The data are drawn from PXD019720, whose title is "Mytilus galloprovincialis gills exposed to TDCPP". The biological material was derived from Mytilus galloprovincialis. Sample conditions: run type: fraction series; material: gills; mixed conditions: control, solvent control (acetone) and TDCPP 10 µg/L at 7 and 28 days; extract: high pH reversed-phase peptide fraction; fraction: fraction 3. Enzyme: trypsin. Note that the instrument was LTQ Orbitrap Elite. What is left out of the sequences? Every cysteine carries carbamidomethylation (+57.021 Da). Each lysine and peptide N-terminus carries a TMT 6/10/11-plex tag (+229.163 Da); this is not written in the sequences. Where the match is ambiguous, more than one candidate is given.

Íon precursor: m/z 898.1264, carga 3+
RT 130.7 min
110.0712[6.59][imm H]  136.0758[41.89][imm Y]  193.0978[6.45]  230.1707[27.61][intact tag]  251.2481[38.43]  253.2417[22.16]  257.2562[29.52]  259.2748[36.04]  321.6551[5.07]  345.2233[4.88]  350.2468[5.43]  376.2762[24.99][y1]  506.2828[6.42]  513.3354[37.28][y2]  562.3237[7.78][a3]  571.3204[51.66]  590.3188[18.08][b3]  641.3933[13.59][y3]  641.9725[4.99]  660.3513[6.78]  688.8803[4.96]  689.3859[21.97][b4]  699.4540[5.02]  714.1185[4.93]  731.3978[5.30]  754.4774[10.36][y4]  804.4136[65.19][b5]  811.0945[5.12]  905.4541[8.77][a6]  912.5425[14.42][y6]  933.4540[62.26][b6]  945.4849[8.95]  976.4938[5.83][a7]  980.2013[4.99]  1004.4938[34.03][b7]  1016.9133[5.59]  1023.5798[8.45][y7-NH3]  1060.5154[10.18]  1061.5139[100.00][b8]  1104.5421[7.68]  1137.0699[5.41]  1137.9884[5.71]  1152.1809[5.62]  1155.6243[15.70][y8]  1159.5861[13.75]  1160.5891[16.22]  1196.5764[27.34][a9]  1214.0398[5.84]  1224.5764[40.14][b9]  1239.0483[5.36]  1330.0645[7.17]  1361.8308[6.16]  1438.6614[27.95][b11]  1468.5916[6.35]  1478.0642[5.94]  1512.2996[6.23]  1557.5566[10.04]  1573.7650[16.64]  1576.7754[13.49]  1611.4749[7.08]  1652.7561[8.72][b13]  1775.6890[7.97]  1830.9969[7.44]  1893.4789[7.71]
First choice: SCLVDEAGYVDVDQGTLQHK (0.99)
PTMs: only the fixed ones
Precursor error: -0.2 ppm
Intensity explained: 59%
Bonds covered: 15 of 19
Order not shown by the fragments: S1-L3, V10-D11, G15-T16